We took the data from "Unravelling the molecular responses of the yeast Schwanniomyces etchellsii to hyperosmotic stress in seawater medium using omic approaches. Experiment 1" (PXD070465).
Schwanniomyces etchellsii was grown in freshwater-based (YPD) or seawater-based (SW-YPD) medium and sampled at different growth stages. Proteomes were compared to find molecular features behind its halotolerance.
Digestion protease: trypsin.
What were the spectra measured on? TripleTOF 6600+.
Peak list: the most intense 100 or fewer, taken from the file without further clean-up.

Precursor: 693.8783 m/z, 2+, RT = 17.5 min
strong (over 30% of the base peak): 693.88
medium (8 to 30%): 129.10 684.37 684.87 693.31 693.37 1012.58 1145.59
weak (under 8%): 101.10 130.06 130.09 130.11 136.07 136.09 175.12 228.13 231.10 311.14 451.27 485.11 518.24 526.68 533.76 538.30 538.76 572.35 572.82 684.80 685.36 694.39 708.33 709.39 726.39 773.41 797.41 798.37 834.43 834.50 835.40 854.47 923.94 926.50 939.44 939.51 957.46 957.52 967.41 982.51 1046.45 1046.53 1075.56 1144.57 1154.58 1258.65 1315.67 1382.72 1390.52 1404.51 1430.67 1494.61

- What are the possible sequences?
  KLYQQFQYIR
Estimated confidence: 99%

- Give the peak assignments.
  175.12 y1, 451.27 y3, 684.87 p-H2O(2+), 709.39 y5-NH3, 726.39 y5, 854.47 y6, 982.51 y7, 1145.59 y8, 1258.65 y9

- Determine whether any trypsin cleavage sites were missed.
  Yes, 1; the enzyme did not cut after K1.

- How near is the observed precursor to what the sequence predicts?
  A theoretical m/z of 693.8801 puts the error at -2.5 ppm.

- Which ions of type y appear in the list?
  y1, y3, y5, y6, y7, y8 and y9.